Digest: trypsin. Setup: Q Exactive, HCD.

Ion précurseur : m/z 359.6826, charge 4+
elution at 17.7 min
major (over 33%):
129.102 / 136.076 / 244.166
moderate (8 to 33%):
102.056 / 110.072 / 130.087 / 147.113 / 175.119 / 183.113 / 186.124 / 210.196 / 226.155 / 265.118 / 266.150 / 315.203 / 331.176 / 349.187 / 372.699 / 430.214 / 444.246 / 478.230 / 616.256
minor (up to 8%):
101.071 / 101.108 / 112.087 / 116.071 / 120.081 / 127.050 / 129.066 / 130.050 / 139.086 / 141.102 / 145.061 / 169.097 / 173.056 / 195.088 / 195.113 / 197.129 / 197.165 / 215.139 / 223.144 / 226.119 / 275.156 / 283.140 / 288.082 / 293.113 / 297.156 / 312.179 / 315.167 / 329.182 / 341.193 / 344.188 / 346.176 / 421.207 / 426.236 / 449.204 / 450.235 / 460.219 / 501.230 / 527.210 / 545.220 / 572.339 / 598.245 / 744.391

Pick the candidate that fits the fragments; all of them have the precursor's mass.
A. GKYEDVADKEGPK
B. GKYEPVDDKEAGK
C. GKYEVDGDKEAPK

C, sequence GKYEVDGDKEAPK. b and y ions with a match: 7 for A, 4 for B and 12 for C.

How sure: 99%
Annotated peaks: y(1)-18 = 129.102; Y immonium = 136.076; y(2) = 244.166; y(1) = 147.113; y(7)(2+) = 372.699; b(2) = 186.124; b(4) = 478.230; y(8)(2+) = 430.214; b(3)-18 = 331.176; y(1)-17 = 130.087; y(4) = 444.246; E immonium = 102.056; y(3) = 315.203; y(2)-18 = 226.155; internal YE-28 = 265.118; b(3) = 349.187; b(2)-17 = 169.097; internal DG = 173.056; y(5) = 572.339; y(4)-18 = 426.236; internal DG-28 = 145.061; b(4)-18 = 460.219; y(8)-18(2+) = 421.207; internal YE = 293.113; a(4) = 450.235; y(7) = 744.391; y(6)(2+) = 344.188; internal DGD = 288.082; internal KEA = 329.182; K immonium = 101.108